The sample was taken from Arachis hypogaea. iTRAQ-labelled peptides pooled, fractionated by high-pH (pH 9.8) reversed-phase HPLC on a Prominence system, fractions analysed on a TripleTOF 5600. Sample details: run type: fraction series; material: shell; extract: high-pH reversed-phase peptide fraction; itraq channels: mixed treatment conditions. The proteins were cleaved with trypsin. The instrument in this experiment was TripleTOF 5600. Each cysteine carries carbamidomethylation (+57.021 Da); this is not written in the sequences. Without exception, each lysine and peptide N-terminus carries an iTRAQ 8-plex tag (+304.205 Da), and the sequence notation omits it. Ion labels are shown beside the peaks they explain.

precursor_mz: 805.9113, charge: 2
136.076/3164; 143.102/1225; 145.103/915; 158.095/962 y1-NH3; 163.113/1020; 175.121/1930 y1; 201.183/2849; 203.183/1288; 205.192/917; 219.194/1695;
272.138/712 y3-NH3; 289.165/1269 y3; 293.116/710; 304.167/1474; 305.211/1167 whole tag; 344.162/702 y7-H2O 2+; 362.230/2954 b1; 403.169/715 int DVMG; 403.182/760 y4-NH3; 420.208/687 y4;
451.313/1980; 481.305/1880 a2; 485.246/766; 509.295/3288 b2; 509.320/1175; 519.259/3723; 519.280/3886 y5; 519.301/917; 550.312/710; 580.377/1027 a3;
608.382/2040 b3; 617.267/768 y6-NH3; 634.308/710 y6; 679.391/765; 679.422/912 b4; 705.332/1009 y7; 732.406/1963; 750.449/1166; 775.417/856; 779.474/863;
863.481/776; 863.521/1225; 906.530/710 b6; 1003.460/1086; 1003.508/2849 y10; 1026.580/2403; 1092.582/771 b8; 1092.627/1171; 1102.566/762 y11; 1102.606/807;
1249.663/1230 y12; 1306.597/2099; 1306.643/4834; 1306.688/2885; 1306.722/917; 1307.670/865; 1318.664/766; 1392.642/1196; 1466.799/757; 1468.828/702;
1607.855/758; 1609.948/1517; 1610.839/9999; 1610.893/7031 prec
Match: GFVAQVADVMGGR
Posterior probability: 0.99
Modifications: only the fixed ones
Calculated mass: 1609.8553 Da
Cleavages seen: 10 of 12
Order not shown by the fragments: Q5-V6